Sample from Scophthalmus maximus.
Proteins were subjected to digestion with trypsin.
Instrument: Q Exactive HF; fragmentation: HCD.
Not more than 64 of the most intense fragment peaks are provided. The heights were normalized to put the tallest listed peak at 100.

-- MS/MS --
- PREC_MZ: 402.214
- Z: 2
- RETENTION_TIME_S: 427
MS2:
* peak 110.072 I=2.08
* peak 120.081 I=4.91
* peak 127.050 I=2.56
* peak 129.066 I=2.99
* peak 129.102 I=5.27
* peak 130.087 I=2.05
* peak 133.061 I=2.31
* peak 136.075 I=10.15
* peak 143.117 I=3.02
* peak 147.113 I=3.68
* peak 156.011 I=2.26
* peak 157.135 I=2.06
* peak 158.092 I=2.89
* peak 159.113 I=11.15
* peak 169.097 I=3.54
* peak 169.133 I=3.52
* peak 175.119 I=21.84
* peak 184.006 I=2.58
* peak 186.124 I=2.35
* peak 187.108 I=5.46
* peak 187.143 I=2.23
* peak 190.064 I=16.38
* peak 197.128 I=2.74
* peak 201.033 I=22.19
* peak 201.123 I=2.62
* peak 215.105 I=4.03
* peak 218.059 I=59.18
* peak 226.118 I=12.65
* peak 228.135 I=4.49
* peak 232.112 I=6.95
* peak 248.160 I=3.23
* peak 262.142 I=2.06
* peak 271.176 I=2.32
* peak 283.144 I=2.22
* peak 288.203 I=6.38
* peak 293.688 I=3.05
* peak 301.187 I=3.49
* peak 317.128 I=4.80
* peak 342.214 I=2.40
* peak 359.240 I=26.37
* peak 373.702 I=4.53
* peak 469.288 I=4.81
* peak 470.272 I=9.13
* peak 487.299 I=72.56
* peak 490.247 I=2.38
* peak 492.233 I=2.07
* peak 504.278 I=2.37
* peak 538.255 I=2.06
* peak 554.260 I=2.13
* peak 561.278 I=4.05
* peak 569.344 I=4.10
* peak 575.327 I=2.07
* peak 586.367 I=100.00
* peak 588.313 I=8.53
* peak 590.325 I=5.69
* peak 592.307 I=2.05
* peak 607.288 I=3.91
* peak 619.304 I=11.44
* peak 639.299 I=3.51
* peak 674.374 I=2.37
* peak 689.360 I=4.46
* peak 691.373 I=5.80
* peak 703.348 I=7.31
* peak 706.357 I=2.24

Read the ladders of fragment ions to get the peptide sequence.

Converting the precursor at m/z 402.214 (2+) to neutral mass gives 802.413 Da.

Here is the y series, read from the C-terminus and starting from water plus a proton (19.018):
y1 175.119: +156.101 = R
y2 288.203: +113.084 = L/I
y3 359.240: +71.037 = A
y4 487.299: +128.059 = Q
y5 586.367: +99.068 = V
Subtracting the last y ion from MH+: 217.05 = possibly C(+57.02) + G

b ladder, read from the N-terminal end, beginning with a proton (1.007):
b2 218.059: +217.052 = possibly C(+57.02) + G
b3 317.128: +99.069 = V

Result: [gap 217.052]VQALR, incomplete where a mass is shown. L stands for leucine or isoleucine, which have the same mass.

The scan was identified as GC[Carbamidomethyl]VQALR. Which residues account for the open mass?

- GC[Carbamidomethyl]: calculated 217.052, observed 217.052
Peptide mass: 802.412 Da (calculated).

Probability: 0.99
Annotated peaks: y1-NH3 at 158.092, y1 at 175.119, a2 at 190.064, b2 at 218.059, internal VQ at 228.135, y2-NH3 at 271.176, y2 at 288.203, y5++ at 293.688, b3 at 317.128, y3-NH3 at 342.214, y3 at 359.240, y6++ at 373.702, y4-H2O at 469.288, y4-NH3 at 470.272, y4 at 487.299, y5-NH3 at 569.344, y5 at 586.367